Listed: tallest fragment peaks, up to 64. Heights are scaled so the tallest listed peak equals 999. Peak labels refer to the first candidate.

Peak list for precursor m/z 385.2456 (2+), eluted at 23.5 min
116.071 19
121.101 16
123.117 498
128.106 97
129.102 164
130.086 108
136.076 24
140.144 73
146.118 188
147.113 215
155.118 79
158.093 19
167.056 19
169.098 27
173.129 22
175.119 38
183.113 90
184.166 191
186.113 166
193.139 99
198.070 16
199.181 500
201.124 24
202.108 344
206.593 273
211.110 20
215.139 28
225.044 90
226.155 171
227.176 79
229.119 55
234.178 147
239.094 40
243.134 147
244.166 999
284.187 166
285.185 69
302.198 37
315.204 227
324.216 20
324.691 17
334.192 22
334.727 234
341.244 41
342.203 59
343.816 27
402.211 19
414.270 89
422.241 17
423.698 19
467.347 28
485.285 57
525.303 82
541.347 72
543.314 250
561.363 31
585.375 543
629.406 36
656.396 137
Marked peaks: 129.102 y(1)-H2O, 130.086 y(1)-NH3, 147.113 y(1), 199.181 a(2), 226.155 y(2)-H2O, 227.176 b(2), 244.166 y(2), 315.204 y(3), 342.203 internal LEV, 414.270 y(4), 525.303 y(5)-H2O, 543.314 y(5), 656.396 y(6)
Candidate: LLEVAPK (0.99)
Modifications: none; Formula: C36H64N8O10; Calculated monoisotopic mass: 768.4745 Da; Mass error: +2.7 ppm; Bond coverage: 6 of 6; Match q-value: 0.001; Protein: Cell division protein FtsZ 1 (ftsZ1, Q8TZK3); Position in protein: 199-205; Species: Pyrococcus furiosus; Measured neutral mass: 768.477 Da; Order not fixed by the main ion series: none

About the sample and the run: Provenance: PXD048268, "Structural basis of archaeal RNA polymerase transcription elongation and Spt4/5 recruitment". Sampled organism(s): Pyrococcus furiosus. The sample: material: His-tag affinity eluate from cell lysate; genotype: His-tagged rpoD (RNA polymerase subunit D); treatment: pulldown bait: His-tagged RNA polymerase; time: 12 hours growth; medium: half-strength SME with yeast extract, peptone, pyruvate; setting: 95 °C, anaerobic. Digestion protease: trypsin. Instrument for these spectra: Q Exactive HF.